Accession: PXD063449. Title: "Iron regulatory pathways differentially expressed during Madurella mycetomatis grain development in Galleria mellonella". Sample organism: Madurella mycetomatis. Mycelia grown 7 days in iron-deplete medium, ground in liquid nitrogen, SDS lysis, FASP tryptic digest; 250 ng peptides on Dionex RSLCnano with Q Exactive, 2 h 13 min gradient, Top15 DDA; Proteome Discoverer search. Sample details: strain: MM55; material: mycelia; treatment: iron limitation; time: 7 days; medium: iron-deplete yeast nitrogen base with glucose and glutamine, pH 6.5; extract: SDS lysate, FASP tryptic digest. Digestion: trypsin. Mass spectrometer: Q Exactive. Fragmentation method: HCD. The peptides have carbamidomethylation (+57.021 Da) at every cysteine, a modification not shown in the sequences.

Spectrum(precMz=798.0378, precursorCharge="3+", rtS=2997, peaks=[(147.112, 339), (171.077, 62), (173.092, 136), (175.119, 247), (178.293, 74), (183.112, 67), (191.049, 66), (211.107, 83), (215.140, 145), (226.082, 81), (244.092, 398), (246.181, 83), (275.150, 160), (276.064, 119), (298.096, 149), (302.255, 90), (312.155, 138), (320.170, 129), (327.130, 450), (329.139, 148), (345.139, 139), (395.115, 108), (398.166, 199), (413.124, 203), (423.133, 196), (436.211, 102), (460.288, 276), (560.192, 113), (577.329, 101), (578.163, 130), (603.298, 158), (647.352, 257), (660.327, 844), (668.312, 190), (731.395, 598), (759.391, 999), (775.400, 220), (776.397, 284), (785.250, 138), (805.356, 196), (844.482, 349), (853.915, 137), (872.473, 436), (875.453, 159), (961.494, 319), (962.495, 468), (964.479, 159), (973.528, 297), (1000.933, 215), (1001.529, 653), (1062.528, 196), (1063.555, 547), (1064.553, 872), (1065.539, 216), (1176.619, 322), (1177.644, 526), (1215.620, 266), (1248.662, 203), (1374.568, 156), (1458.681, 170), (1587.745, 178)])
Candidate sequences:
- RYPWGVIEVDNEEHCDFVK 99%
Chemical formula: C107H154N28O33S
Monoisotopic mass: 2391.0954 Da
Explained intensity: 43%
Cleavages seen: 12 of 18
Precursor neutral mass: 2391.092 Da
Order not shown by the fragments: R1-Y2, P3-W4, V9-D10, N11-E12, C15-F17
Annotated peaks:
147.112  y1
246.181  y2
320.170  b2
413.124  internal HCD
423.133  internal CDF
560.192  internal HCDF
603.298  b4
660.327  b5
668.312  y5
731.395  a6
759.391  b6
805.356  y6
844.482  a7
853.915  b14-H2O^2
872.473  b7
973.528  a8
1001.529  b8
1215.620  b10
1374.568  y11-NH3
1458.681  b12
1587.745  b13